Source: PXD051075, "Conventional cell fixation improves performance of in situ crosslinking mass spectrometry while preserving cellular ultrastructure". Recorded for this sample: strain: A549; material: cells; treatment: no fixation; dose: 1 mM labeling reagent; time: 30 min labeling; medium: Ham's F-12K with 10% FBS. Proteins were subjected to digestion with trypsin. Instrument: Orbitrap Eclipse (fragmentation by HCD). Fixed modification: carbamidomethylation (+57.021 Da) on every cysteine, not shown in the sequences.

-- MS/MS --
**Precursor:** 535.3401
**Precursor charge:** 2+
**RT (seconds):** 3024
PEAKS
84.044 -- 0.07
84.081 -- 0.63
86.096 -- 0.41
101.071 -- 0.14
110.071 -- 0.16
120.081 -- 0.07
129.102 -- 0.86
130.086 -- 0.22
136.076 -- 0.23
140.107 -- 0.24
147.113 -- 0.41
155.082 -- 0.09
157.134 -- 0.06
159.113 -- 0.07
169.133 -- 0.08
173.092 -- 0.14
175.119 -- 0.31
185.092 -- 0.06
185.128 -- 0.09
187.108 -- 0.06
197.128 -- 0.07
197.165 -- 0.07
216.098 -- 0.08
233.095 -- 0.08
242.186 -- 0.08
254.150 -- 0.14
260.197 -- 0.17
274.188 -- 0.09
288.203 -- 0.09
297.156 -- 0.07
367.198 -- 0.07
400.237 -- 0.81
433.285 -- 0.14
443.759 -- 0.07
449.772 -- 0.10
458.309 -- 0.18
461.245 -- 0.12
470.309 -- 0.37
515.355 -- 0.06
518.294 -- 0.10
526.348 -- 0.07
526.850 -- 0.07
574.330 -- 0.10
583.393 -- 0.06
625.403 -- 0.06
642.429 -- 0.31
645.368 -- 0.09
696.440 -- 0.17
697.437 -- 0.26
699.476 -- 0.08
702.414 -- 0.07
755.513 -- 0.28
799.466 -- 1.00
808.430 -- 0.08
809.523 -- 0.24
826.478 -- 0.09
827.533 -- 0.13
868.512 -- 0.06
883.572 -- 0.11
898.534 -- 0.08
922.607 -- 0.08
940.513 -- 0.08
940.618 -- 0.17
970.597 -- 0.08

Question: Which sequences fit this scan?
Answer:
1) VSQIK(prop)K(prop)VR [90%]

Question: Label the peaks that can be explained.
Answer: 175.119 [y1]; 274.188 [y2]; 458.309 [y3]; 642.429 [y4]; 755.513 [y5]; 883.572 [y6]; 970.597 [y7]; 187.108 [b2]; 625.403 [y4-17]; 297.156 [b3-18]; 159.113 [a2]; 84.044 [imm(Q-17)]; 86.096 [imm(L/I)]; 101.071 [imm(Q)]

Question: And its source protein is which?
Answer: Serine--tRNA ligase, cytoplasmic (SARS1, P49591, Homo sapiens), residues 100 to 107.